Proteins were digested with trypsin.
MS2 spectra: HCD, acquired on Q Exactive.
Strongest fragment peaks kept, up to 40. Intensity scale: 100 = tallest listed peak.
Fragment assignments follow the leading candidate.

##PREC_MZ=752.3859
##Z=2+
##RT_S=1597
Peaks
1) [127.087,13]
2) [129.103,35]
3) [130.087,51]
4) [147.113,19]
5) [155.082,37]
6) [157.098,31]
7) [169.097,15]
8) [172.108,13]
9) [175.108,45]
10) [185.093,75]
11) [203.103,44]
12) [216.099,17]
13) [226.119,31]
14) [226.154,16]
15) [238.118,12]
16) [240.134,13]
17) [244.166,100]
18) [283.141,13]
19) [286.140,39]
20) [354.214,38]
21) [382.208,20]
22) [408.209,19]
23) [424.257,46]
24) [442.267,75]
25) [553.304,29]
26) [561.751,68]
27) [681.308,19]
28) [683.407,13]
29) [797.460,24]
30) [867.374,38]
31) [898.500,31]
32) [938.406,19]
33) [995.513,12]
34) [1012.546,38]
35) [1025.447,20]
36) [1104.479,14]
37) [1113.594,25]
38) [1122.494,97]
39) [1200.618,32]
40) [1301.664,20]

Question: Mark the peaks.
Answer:
- y1 +K, 147.113
- y2 +P, 244.166
- y4 +PT, 442.267
- y6 +LQ, 683.407
- y7 +N, 797.460
- y8 +T, 898.500
- y9 +N, 1012.546
- y10 +T, 1113.594
- y11 +S, 1200.618
- y12 +T, 1301.664
- b2 +TT, 203.103
- y1-H2O, 129.103
- y1-NH3, 130.087
- y2-H2O, 226.154
- y4-H2O, 424.257
- y5-NH3, 553.304
- y9-NH3, 995.513
- b2-H2O, 185.093
- b3-H2O, 286.140
- a2, 175.108
- internal TN, 216.099
- internal QP, 226.119

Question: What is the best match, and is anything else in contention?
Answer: TTTSTNTNLQPTPK [0.99]

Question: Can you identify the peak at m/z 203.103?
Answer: m/z 203.103 is identified as b2, representing the first 2 residues (TT), charge 1+.

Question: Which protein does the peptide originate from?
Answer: Supporter of activation of yellow protein (e(y)3, Q9VWF2), residues 979 to 992.

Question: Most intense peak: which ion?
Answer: The peak at m/z 244.166 is y2: the last 2 residues (PK), charge 1+.